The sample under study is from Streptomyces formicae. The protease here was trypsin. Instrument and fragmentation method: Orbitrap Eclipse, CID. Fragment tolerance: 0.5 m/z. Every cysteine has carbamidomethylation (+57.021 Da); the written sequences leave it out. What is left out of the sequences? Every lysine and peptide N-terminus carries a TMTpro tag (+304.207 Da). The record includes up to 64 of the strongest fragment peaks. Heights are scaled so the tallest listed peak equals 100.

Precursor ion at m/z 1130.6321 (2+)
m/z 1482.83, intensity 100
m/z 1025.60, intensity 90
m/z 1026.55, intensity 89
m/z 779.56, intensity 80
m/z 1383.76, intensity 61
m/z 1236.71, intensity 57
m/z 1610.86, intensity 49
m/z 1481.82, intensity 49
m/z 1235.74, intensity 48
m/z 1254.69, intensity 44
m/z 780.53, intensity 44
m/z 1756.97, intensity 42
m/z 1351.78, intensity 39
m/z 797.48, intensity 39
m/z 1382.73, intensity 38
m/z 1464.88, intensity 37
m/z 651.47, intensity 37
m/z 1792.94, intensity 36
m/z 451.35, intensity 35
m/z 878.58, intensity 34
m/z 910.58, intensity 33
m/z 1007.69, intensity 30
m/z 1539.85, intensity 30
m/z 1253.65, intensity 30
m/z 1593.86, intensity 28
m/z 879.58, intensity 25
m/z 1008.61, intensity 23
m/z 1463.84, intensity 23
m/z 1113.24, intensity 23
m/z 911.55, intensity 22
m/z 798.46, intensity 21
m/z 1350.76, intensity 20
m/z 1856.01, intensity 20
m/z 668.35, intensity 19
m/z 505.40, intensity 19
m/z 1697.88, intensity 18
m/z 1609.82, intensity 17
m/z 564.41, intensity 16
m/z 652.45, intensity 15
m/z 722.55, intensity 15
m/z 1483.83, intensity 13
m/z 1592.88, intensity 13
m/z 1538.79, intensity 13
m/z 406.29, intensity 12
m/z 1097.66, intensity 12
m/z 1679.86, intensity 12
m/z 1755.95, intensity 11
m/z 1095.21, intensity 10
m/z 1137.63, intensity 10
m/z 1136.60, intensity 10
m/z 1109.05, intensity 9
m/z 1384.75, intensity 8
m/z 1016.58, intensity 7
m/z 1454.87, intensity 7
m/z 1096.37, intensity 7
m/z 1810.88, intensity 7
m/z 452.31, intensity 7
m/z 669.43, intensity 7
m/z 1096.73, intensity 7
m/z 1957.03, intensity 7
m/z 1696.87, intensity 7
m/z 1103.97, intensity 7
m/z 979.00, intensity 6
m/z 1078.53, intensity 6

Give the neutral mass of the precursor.
The expression (m/z − 1.00728) × 2 evaluates to 2259.250 Da.

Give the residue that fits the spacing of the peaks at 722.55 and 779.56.
Delta = 57.01; match: glycine (G) (residue mass 57.02).

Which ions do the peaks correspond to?
y1 +K at 451.35; y2 +L at 564.41; y3 +S at 651.47; y4 +A at 722.55; y5 +G at 779.56; y6 +V at 878.58; y7 +E at 1007.69; y8 +E at 1136.60; y9 +V at 1235.74; y10 +D at 1350.76; y11 +L at 1463.84; y12 +E at 1592.88; y13 +Y at 1755.95; b1 +T at 406.29; b2 +V at 505.40; b3 +Y at 668.35; b4 +E at 797.48; b5 +L at 910.58; b6 +D at 1025.60; b8 +VE at 1253.65; b9 +E at 1382.73; b10 +V at 1481.82; b11 +G at 1538.79; b12 +A at 1609.82; b13 +S at 1696.87; b13-17 at 1679.86; a7 at 1096.73; y1 M+1 at 452.31; y3 M+1 at 652.45; b3 M+1 at 669.43; y5 M+1 at 780.53; b4 M+1 at 798.46; b5 M+1 at 911.55; y7 M+1 at 1008.61

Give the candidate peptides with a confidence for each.
TVYELDVEEVGASLK
P(correct): 99%

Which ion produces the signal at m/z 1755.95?
You are looking at y13 at m/z 1755.95, which corresponds to the last 13 residues (YELDVEEVGASLK), charge 1+.

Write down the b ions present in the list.
b1, b2, b3, b4, b5, b6, b8, b9, b10, b11, b12 and b13.

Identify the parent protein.
Single-stranded DNA-binding protein (KY5_4036c, A0A291QC54), residues 97 to 111.

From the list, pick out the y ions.
y1, y2, y3, y4, y5, y6, y7, y8, y9, y10, y11, y12 and y13.